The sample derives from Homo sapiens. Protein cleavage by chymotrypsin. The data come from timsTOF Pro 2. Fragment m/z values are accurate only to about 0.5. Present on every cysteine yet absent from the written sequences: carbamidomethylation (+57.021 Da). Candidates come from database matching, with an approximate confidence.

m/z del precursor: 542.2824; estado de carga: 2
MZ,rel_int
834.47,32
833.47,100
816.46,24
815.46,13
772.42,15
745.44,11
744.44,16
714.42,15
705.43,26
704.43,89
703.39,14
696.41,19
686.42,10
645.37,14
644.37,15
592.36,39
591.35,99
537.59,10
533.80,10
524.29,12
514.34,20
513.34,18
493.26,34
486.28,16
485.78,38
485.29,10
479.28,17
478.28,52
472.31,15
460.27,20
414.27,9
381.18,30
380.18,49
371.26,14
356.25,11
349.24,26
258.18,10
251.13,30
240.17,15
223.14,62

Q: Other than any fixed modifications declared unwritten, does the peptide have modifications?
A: No modifications to list.

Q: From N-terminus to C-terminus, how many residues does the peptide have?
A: The peptide is 9 residues long.

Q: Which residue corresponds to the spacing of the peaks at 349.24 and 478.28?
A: Delta = 129.04; match: glutamate (E) (residue mass 129.04).

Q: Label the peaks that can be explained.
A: a2 (223.14), b2 (251.13), y3 (349.24), b3 (380.18), y4-H2O (460.27), y4 (478.28), y4 isotope (479.28), b4 (493.26), y5 (591.35), y5 isotope (592.36), y6-H2O (686.42), y6 (704.43), y6 isotope (705.43), y7-H2O (815.46), y7-NH3 (816.46), y7 (833.47), y7 isotope (834.47)

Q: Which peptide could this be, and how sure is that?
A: {"SYEIIEKTT": "99%"}

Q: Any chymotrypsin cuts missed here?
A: Count: 1. Location: after Y2.

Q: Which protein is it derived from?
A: Microtubule-associated protein 1B (MAP1B, P46821), residues 1939 to 1947.

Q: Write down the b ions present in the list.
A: b2, b3 and b4.